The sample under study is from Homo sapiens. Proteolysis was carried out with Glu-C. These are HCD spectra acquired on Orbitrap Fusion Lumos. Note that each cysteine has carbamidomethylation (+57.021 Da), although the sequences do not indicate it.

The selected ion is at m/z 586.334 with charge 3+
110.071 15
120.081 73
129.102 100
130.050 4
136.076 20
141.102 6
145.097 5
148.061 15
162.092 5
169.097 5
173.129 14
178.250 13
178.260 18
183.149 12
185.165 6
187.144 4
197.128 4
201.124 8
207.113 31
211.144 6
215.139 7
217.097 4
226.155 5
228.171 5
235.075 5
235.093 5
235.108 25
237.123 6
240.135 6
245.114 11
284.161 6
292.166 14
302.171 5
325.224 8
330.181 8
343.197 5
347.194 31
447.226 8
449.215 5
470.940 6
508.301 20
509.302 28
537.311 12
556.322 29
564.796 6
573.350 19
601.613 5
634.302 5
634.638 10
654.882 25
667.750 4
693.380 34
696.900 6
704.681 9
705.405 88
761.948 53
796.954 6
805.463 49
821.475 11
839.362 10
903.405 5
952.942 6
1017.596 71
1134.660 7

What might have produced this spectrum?
FSITYKPVKHGRPGIG (confidence 99%)

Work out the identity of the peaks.
* 110.071 = imm H
* 120.081 = imm F
* 136.076 = imm Y
* 173.129 = int(SI-CO)
* 187.144 = int(IT-CO)
* 197.128 = int(PV)
* 201.124 = int(SI)
* 207.113 = a2
* 215.139 = int(IT)
* 217.097 = b2-H2O
* 226.155 = int(KP)
* 228.171 = int(VK)
* 235.108 = b2
* 284.161 = int(SIT-H2O)
* 292.166 = int(YK)
* 302.171 = int(SIT)
* 325.224 = int(KPV)
* 330.181 = b3-H2O
* 343.197 = y4
* 347.194 = y7++
* 508.301 = y14+++
* 509.302 = y10++
* 537.311 = y15+++
* 556.322 = y6
* 573.350 = y11++
* 654.882 = y12++
* 693.380 = y7
* 705.405 = y13++
* 761.948 = y14++
* 796.954 = y15-NH3++
* 805.463 = y15++
* 821.475 = y8
* 1017.596 = y10